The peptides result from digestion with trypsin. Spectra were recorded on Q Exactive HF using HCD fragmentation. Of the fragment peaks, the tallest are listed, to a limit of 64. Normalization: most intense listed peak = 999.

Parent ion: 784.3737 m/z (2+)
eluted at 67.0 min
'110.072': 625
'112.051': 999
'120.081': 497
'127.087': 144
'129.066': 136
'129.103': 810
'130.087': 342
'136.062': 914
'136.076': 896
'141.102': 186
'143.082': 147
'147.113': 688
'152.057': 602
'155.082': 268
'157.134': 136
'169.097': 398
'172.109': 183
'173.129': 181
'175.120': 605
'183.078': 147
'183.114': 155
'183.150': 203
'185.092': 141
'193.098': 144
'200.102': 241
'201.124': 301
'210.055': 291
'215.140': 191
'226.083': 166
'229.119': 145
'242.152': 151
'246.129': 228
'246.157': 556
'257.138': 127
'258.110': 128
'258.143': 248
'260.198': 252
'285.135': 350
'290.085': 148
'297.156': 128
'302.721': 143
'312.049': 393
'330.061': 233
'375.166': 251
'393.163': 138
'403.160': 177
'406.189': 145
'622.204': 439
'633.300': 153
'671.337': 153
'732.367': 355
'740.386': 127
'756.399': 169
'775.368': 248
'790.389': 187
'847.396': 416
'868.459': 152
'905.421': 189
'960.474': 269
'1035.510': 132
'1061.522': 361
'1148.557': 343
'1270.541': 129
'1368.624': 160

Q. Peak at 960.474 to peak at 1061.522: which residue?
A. Delta = 101.048; match: threonine (T) (residue mass 101.048).

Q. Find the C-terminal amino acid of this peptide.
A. Arginine, symbol R.

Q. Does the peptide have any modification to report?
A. None.

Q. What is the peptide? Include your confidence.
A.
1. QAGYSTIDVNASDAR - confident

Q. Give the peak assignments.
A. 175.120 -> y1 +R, 246.157 -> y2 +A, 633.300 -> y6, 732.367 -> y7 +V, 847.396 -> y8 +D, 960.474 -> y9 +I, 1061.522 -> y10 +T, 1148.557 -> y11 +S, 1368.624 -> y13 +GY, 200.102 -> b2 +QA, 183.078 -> b2-NH3, 403.160 -> b4-NH3, 172.109 -> a2, 775.368 -> p-H2O^2, 136.076 -> Y immonium

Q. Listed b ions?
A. b2.